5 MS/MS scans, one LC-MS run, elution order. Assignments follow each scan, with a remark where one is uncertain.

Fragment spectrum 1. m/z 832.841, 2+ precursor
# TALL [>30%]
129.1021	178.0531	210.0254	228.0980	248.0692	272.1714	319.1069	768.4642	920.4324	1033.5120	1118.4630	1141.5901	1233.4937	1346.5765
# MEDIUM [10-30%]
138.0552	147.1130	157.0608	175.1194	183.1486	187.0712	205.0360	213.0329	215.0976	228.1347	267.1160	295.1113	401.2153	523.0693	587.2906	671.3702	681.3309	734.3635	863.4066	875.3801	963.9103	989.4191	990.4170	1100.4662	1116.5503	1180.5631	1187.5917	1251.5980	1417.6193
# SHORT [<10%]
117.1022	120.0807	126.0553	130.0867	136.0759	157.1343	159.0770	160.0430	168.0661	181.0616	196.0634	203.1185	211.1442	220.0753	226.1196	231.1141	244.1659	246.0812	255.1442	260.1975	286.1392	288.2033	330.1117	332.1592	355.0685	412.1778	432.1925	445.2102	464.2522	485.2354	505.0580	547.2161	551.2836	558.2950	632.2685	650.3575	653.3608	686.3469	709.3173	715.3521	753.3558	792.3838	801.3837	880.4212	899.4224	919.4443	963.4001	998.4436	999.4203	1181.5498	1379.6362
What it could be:
* SC[+57.0215]ALDQ[+0.9840]NC[+57.0215]QWEPR - moderate, 70%
* SC[+57.0215]ALDQN[+0.9840]C[+57.0215]QWEPR - very low, 30%
Same sequence; the site is what is uncertain.
Annotation, assuming the first: y1 = 175.1194; y2 = 272.1714; y3 = 401.2153; y4 = 587.2906; y5 = 715.3521; y6 = 875.3801; y7 = 989.4191; y8 = 1118.4630; y9 = 1233.4937; y10 = 1346.5765; y11 = 1417.6193; y11 2+ = 709.3173; b2 = 248.0692; b3 = 319.1069; b4 = 432.1925; b5 = 547.2161; y2-NH3 = 255.1442; y8-H2O = 1100.4662; a2 = 220.0753; y7 isotope = 990.4170

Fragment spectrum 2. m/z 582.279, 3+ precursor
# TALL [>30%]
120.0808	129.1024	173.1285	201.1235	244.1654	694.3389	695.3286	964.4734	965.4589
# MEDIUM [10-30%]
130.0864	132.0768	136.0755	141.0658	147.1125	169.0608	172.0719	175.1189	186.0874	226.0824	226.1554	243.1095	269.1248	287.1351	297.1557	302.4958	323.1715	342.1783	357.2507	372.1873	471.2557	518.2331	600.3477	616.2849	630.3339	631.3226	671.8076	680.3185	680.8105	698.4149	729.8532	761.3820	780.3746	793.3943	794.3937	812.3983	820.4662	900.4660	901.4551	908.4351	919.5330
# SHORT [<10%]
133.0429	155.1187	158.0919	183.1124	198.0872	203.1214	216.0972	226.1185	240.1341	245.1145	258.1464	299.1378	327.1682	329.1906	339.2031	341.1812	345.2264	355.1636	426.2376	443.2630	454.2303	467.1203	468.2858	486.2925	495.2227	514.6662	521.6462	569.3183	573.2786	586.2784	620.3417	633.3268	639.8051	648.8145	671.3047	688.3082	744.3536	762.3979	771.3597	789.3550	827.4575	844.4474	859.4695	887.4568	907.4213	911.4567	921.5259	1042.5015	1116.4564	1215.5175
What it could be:
* ANTVQEATFQM[+15.9949]ELPK with a sodium ion in place of a proton (+21.982 Da) (unlocalised) - high, 90%
Annotation: y1 = 147.1125; y2 = 244.1654; y3 = 357.2507; y4 = 486.2925; y5 = 633.3268; y6 = 761.3820; y10 2+ = 616.2849; y11 2+ = 680.3185; y12 2+ = 729.8532; y13 2+ = 780.3746; b2 = 186.0874; b3 = 287.1351; y1-H2O = 129.1024; y1-NH3 = 130.0864; y2-H2O = 226.1554; y4-H2O = 468.2858; y6-NH3 = 744.3536; y6-H2O 2+ = 372.1873; y11-H2O 2+ = 671.3047; y11-NH3 2+ = 671.8076; y13-H2O 2+ = 771.3597; b2-NH3 = 169.0608; b3-H2O = 269.1248; a2 = 158.0919; Imm-F = 120.0808

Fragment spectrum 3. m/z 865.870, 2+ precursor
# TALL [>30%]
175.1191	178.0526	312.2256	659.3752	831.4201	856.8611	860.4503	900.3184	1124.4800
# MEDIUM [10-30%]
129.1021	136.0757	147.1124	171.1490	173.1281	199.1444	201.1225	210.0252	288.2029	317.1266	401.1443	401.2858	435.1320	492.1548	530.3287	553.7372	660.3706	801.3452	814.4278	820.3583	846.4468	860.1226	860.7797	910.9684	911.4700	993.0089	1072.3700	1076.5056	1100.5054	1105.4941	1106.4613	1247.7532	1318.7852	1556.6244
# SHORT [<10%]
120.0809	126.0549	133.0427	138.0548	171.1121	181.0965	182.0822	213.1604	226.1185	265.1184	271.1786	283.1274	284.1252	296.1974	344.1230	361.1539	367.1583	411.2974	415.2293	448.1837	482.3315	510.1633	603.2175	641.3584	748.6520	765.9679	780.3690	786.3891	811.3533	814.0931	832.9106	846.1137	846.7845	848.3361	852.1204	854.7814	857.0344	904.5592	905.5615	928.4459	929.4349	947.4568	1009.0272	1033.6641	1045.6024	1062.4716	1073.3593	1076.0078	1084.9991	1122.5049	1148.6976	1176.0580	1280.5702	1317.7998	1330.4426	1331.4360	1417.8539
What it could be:
* EYC[+57.0215]GVPGDGDEELLR with a sodium ion in place of a proton (+21.982 Da); the site is not settled - high, 90%
Annotation: y1 = 175.1191; y2 = 288.2029; y3 = 401.2858; y4 = 530.3287; y5 = 659.3752; y7 = 831.4201; y10 = 1122.5049; y14 2+ = 801.3452; b4 = 510.1633; b8 = 900.3184; b10 = 1072.3700; b12 = 1330.4426; b14 = 1556.6244; y2-NH3 = 271.1786; y5-H2O = 641.3584; y10-NH3 = 1105.4941; b3-H2O = 435.1320; b4-H2O = 492.1548; a2 = 265.1184; precursor-H2O 2+ = 856.8611; int(C[+57.0215]GV) = 317.1266; Imm-C(cam) = 133.0427; Imm-Y = 136.0757; b12 isotope = 1331.4360

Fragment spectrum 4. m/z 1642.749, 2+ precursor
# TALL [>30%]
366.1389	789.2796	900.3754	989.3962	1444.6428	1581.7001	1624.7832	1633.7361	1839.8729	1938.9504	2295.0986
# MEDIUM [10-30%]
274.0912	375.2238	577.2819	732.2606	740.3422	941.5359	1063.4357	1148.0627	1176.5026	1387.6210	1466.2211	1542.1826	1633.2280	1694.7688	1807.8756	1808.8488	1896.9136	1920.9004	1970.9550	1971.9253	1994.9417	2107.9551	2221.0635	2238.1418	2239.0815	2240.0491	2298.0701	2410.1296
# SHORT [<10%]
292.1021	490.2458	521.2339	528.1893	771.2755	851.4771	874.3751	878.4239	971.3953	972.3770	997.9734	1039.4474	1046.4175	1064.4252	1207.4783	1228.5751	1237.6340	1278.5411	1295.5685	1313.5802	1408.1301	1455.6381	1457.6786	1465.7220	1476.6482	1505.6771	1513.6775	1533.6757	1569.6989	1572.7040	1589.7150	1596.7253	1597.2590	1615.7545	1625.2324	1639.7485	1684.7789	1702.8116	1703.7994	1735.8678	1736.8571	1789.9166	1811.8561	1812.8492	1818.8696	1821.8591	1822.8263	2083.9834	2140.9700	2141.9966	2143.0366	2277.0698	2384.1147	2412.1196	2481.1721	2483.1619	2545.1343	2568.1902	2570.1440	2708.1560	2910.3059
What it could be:
* SLGPNSC[+57.0215]SAN[+0.9840]GPGLYLIHGPNLYC[+57.0215]YSDVEK via the M+1 peak - high, 90%
Modifications: carbamidomethylation on C7, deamidation on N10 and carbamidomethylation on C24
Order not fixed by the main ion series: S1-L2, P4-N5, S6-C7, P12-G13, P20-N21, V28-K30
Annotation: y3 = 375.2238; y4 = 490.2458; y5 = 577.2819; y6 = 740.3422; y7 = 900.3754; y8 = 1063.4357; y9 = 1176.5026; y11 = 1387.6210; y12 = 1444.6428; y13 = 1581.7001; y14 = 1694.7688; y15 = 1807.8756; y16 = 1970.9550; y17 = 2083.9834; y20 = 2295.0986; y20 2+ = 1148.0627; y21 = 2410.1296; y22 = 2481.1721; y23 = 2568.1902; y25 2+ = 1408.1301; y27 2+ = 1513.6775; y28 2+ = 1542.1826; b9 = 874.3751; b10 = 989.3962; b11 = 1046.4175; b14 = 1313.5802; b15 = 1476.6482; b16 = 1589.7150; b17 = 1702.8116; b18 = 1839.8729; b19 = 1896.9136; b21 = 2107.9551; b22 = 2221.0635; b23 = 2384.1147; y20-H2O = 2277.0698; y28-NH3 2+ = 1533.6757; b10-H2O = 971.3953; b10-NH3 = 972.3770; b14-H2O = 1295.5685; b16-NH3 = 1572.7040; b17-H2O = 1684.7789; b18-H2O = 1821.8591; b18-NH3 = 1822.8263; precursor-H2O 2+ = 1633.2280; precursor-NH3 2+ = 1633.7361

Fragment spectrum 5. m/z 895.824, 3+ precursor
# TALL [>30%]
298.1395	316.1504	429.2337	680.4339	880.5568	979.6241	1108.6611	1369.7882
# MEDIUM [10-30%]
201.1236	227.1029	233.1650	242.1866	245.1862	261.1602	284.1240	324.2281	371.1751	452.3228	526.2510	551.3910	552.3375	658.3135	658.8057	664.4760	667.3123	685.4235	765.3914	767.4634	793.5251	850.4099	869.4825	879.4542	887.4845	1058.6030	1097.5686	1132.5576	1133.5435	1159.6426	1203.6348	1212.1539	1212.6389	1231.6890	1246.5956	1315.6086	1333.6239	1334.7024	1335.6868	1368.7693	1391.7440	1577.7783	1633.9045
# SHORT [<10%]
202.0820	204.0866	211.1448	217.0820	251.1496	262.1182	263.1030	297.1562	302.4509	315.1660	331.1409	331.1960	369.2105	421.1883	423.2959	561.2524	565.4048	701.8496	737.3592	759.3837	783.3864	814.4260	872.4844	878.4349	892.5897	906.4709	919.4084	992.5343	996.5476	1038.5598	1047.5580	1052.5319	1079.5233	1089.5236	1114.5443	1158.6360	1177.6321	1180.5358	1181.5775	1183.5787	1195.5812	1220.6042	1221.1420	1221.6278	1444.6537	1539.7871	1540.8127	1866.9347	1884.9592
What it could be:
* DTVIKPLLVEPEGLEKETTFNSLL - high, 90%
Modifications: none
Order not fixed by the main ion series: D1-T2, K5-L7, P11-E15, K16-T18, T19-N21
Annotation: y2 = 245.1862; b2 = 217.0820; b3 = 316.1504; b4 = 429.2337; b7 = 767.4634; b8 = 880.5568; b9 = 979.6241; b10 = 1108.6611; b15 = 1633.9045; b18 2+ = 996.5476; b21 2+ = 1177.6321; b22 2+ = 1221.1420; b3-H2O = 298.1395; b19-NH3 2+ = 1038.5598; b22-NH3 2+ = 1212.6389; int(PEG) = 284.1240; int(NSL-H2O) = 297.1562; int(NSL) = 315.1660; int(PLL) = 324.2281; int(PLLV) = 423.2959; int(IKPL) = 452.3228; int(PEGLE) = 526.2510; int(PLLVE) = 552.3375

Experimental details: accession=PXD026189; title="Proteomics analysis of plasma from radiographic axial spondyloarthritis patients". Sample from Homo sapiens. Sample details: material: depleted plasma; treatment: adalimumab; clinical group: axial spondyloarthritis, non-responder. Proteins were subjected to digestion with trypsin. Instrument: Q Exactive HF.